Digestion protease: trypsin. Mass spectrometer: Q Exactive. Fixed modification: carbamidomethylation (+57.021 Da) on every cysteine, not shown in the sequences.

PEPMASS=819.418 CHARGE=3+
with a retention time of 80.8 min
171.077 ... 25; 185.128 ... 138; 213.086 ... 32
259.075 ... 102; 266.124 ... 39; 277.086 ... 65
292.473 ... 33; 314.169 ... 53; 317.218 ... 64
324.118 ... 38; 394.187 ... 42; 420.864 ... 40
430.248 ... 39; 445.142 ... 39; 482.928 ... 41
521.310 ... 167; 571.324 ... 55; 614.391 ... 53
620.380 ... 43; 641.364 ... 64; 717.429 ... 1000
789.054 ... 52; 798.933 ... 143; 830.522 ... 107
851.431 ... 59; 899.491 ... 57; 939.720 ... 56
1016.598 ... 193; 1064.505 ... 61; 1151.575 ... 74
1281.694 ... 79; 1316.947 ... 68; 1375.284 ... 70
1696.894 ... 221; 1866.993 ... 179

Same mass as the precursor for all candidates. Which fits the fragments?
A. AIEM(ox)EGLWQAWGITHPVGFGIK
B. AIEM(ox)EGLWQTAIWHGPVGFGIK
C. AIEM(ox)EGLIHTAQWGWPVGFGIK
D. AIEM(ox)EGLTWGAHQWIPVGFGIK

D
Matches (b and y ions) = 8 for A, 10 for B, 8 for C and 12 for D.

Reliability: 99%
Identified fragments: y7 = 717.429, y15 = 1696.894, y9 = 1016.598, y17 = 1866.993, y5 = 521.310, b2 = 185.128, y8 = 830.522, int(EM(ox)-H2O) = 259.075, y11 = 1281.694, int(EM(ox)) = 277.086, y3 = 317.218, y11 2+ = 641.364, int(PVGFGI) = 571.324, b3 = 314.169, y6 = 620.380, int(HQ) = 266.124